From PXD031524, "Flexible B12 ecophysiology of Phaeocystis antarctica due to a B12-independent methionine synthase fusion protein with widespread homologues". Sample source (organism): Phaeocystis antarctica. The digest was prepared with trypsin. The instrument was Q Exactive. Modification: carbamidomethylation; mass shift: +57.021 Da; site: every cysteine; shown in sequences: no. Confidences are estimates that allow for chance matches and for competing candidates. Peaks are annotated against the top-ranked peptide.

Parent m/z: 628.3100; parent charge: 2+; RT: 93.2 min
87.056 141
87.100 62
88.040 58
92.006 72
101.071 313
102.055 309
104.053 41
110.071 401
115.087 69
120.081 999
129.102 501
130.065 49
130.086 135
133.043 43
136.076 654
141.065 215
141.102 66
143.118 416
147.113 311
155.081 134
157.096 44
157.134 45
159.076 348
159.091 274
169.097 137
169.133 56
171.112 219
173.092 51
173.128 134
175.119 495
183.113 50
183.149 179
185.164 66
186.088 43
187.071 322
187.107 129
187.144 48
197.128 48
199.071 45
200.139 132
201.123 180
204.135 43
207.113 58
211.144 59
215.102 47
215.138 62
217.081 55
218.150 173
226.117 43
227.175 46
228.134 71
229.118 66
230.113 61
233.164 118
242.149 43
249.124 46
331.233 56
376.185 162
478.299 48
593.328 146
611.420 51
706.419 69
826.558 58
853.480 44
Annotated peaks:
147.113 → y1
218.150 → y2
331.233 → y3
478.299 → y4
593.328 → y5
706.419 → y6
853.480 → y7
187.071 → b2
129.102 → y1-H2O
130.086 → y1-NH3
200.139 → y2-H2O
201.123 → y2-NH3
159.076 → a2
376.185 → int(FLD)
88.040 → Imm-D
102.055 → Imm-E
120.081 → Imm-F
Matches:
#1 GEDTFLDFIAK [0.90]
Modifications: none; Formula: C58H86N12O19; Error: -6.2 ppm; Share of listed intensity explained: 41%; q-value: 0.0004; Observed mass: 1254.605 Da; Stretches of unproven order: G1-E2, D3-T4